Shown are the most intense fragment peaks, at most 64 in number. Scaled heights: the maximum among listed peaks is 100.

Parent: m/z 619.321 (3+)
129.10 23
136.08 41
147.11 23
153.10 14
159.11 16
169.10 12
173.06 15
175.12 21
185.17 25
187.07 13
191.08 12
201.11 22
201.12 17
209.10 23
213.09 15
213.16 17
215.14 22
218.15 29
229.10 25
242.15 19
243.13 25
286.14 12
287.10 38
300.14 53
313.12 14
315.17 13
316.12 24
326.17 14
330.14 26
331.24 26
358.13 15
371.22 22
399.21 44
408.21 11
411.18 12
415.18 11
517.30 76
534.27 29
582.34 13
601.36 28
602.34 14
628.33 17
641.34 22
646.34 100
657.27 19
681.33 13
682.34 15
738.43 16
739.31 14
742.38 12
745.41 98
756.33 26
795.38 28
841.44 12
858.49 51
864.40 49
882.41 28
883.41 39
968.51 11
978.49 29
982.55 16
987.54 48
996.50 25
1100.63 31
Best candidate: GDNAPMAVIELVEGEIAK
Match confidence: 99%
Calculated mass: 1854.9397 Da; Bonds covered: 13 of 17; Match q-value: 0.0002; From protein: Large ribosomal subunit protein bL17 (rplQ, A0ABY3Z470); Protein positions: 105-122
Peaks accounted for:
- y1-H2O, 129.10
- y1, 147.11
- b2, 173.06
- y2-NH3, 201.12
- y2, 218.15
- b3, 287.10
- internal EGE, 316.12
- a4, 330.14
- y3, 331.24
- b4, 358.13
- internal PMAV, 399.21
- internal VEGE, 415.18
- y5, 517.30
- y6-H2O, 628.33
- internal PMAVIE, 641.34
- y6, 646.34
- b7, 657.27
- b8-NH3, 739.31
- y7, 745.41
- b8, 756.33
- y8, 858.49
- y9, 987.54
- y10, 1100.63

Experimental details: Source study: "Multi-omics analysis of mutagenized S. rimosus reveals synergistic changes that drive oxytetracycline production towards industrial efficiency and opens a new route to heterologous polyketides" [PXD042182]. The sample was prepared from Streptomyces rimosus subsp. rimosus. Sample details: material: cells. Digest: trypsin. Instrument | Q Exactive HF. Note that fragments of known charge are reported as if singly charged.